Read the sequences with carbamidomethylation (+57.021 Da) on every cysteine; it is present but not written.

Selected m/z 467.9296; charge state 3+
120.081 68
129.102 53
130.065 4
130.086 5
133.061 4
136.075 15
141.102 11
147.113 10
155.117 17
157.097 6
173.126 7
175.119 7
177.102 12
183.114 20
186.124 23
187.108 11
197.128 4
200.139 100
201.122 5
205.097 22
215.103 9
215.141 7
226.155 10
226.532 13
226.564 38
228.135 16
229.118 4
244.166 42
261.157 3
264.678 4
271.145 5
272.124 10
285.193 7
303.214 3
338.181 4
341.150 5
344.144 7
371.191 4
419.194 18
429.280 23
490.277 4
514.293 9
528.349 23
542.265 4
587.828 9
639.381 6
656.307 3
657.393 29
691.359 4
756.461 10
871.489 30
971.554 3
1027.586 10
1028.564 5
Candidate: NIFGVDVEVGKPK (confidence 99%)
Theoretical neutral mass: 1400.7664 Da
Error: +0.4 ppm
Share of listed intensity explained: 76%
Protein match: Elongation factor G (fusA, A0ABX5QT83)
Order not shown by the fragments: N1-I2, G4-V5, G10-K11
Peak labels:
147.11: y1
244.17: y2
429.28: y4
528.35: y5
264.68: y5^2
657.39: y6
756.46: y7
871.49: y8
1027.59: y10
514.29: y10^2
587.83: y11^2
228.14: b2
129.10: y1-H2O
130.09: y1-NH3
226.16: y2-H2O
639.38: y6-H2O
200.14: a2
157.10: internal GV
177.10: internal FG-CO
186.12: internal GK
187.11: internal VD-CO
201.12: internal VE-CO
205.10: internal FG
215.10: internal VD
229.12: internal VE
272.12: internal GVD
285.19: internal VGK
344.14: internal DVE
371.19: internal GVDV
419.19: internal FGVD
120.08: immonium F

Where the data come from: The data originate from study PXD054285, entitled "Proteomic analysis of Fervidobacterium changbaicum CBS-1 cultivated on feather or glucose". Sample species: Fervidobacterium changbaicum. The sample: strain: CBS-1; genome: CP026721. Enzyme: trypsin. Note that the instrument was Orbitrap Exploris 480.